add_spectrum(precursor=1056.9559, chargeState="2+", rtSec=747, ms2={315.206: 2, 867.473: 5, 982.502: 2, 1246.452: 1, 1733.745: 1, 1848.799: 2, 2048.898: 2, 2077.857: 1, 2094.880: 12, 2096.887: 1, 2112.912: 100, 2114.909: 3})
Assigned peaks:
y3 +PAK	315.206
y8	867.473
y9 +D	982.502
y15	1733.745
y16 +D	1848.799
b10	1246.452
precursor	2112.912
Best match: TYDTM[+15.9949]C[+71.0371]TNNDPNNNLPAK (35%) / something else (65%)

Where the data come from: Material from Phytophthora nicotianae was analysed. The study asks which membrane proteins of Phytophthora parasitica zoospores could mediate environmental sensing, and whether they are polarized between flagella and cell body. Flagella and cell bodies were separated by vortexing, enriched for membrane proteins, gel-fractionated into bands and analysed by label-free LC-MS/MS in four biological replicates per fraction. The sample: material: zoospore flagella membrane fraction; time: zoospore stage; medium: V8 liquid medium, then 2% water agar for 7 days, zoospores released in water; extract: membrane-enriched (Mem-PER), SDS-PAGE gel band in-gel tryptic digest. Cleavage enzyme: trypsin. MS instrument: timsTOF Pro.